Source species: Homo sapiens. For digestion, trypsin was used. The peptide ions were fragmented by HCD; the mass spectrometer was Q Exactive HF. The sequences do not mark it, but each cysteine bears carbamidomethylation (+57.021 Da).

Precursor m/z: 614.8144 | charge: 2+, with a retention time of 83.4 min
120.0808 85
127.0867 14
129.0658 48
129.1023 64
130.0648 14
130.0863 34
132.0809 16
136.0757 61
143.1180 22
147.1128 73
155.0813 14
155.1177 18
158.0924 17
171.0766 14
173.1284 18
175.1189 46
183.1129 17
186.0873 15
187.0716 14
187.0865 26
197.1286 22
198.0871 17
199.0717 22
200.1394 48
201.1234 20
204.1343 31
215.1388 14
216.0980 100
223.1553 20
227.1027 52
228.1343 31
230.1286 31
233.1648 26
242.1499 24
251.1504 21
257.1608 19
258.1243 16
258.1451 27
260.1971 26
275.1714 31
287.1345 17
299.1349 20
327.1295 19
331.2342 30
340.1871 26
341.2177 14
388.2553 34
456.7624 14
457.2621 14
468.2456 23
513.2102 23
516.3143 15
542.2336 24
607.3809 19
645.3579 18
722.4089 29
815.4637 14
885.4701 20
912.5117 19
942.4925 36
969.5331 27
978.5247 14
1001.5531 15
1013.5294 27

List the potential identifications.
TNAGYDYLALK, probability 99%

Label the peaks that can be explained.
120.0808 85 ?
127.0867 14 ?
129.0658 48 ?
129.1023 64 y1-H2O
130.0648 14 ?
130.0863 34 y1-NH3
132.0809 16 ?
136.0757 61 immonium Y
143.1180 22 ?
147.1128 73 y1
155.0813 14 ?
155.1177 18 ?
158.0924 17 ?
171.0766 14 ?
173.1284 18 ?
175.1189 46 ?
183.1129 17 ?
186.0873 15 ?
187.0716 14 ?
187.0865 26 ?
197.1286 22 ?
198.0871 17 b2-H2O
199.0717 22 b2-NH3
200.1394 48 ?
201.1234 20 ?
204.1343 31 ?
215.1388 14 ?
216.0980 100 b2
223.1553 20 ?
227.1027 52 ?
228.1343 31 ?
230.1286 31 ?
233.1648 26 ?
242.1499 24 ?
251.1504 21 ?
257.1608 19 ?
258.1243 16 ?
258.1451 27 ?
260.1971 26 y2
275.1714 31 ?
287.1345 17 b3
299.1349 20 ?
327.1295 19 b4-NH3
331.2342 30 y3
340.1871 26 ?
341.2177 14 ?
388.2553 34 ?
456.7624 14 ?
457.2621 14 ?
468.2456 23 ?
513.2102 23 ?
516.3143 15 ?
542.2336 24 ?
607.3809 19 y5
645.3579 18 ?
722.4089 29 y6
815.4637 14 ?
885.4701 20 y7
912.5117 19 ?
942.4925 36 y8
969.5331 27 ?
978.5247 14 ?
1001.5531 15 ?
1013.5294 27 y9

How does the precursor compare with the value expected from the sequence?
Against the calculated m/z of 614.8141, the error is +0.6 ppm.

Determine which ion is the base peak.
The peak at m/z 216.0980 comes from b2, that is, the first 2 residues (TN), charge 1+.

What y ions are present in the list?
y1, y2, y3, y5, y6, y7, y8 and y9.

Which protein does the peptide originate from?
Serine/threonine-protein kinase RIO2 (RIOK2, Q9BVS4), residues 76 to 86.